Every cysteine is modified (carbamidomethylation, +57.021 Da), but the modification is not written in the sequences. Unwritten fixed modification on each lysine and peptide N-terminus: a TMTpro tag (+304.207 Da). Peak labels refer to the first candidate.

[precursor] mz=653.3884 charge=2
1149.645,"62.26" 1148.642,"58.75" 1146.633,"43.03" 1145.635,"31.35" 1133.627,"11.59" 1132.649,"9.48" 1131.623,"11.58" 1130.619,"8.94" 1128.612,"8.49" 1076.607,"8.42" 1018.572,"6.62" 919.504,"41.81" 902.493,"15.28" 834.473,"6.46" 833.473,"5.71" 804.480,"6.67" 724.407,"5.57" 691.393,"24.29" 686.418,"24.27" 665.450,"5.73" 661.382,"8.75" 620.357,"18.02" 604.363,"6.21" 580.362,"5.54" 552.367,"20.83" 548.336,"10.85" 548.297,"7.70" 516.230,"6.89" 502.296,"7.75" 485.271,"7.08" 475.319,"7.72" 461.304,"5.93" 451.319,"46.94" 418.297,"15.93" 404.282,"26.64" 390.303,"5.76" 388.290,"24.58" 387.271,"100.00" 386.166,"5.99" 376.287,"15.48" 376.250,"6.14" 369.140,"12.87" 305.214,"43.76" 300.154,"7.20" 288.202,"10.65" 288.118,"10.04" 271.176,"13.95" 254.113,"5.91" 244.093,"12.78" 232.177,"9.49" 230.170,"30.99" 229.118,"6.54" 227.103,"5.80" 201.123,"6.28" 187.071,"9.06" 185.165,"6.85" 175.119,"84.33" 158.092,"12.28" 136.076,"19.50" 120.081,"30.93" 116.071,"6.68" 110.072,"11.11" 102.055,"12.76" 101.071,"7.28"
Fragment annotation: y1 +R 175.119 | y2 +L 288.202 | y3 +V 387.271 | y4 +D 502.296 | y6 +AL 686.418 | y8 +SE 902.493 | b1 +V 404.282 | b3 +SE 620.357 | b4 +A 691.393 | b5 +L 804.480 | b6 +D 919.504 | b7 +V 1018.572 | y1-17 158.092 | y2-17 271.176 | y4-17 485.271 | a1 376.287 | int. SEA 288.118 | int. ALD 300.154 | immonium E 102.055 | intact tag 305.214
Proposed sequence: VSEALDVLR (0.99)
Modified residues: only the fixed ones
Theoretical neutral mass: 1304.7625 Da
Error: -0.2 ppm
Matched intensity: 43%
Residues whose order the peaks leave open: S2-E3

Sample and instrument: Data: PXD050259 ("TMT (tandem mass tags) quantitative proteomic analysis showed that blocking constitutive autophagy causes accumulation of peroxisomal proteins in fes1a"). Sample from Arabidopsis thaliana. Sample details: material: seedlings; medium: MS solid medium. Digested with trypsin. Precursors were fragmented using HCD; instrument: Q Exactive HF.